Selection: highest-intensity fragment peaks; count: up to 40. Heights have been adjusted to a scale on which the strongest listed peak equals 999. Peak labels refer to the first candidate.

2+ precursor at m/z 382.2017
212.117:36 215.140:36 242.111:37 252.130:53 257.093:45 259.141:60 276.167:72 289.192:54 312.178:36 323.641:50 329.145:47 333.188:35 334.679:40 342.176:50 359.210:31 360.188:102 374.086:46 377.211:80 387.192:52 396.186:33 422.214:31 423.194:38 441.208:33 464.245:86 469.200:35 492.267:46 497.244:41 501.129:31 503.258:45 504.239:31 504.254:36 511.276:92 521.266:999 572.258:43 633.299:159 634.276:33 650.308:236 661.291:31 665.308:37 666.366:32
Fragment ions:
y2: 276.167
y3: 377.211
y4: 464.245
y5: 521.266
y6: 650.308
b4: 387.192
y2-NH3: 259.141
y3-NH3: 360.188
y5-H2O: 503.258
y5-NH3: 504.239
y5-H2O²⁺: 252.130
a2: 215.140
Assignment: LEGSTTR, probability 99%
Modifications: none
Matched intensity: 59%
Bonds covered: 5 of 6
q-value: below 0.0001
Order not fixed by the main ion series: T6-R7

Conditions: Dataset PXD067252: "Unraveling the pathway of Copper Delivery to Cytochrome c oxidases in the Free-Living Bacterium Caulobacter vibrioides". The analysed material came from Caulobacter vibrioides NA1000. Experimental condition: strain: NA1000; material: whole cells. Peptides were produced with trypsin as the protease. The mass spectrometer was timsTOF Pro.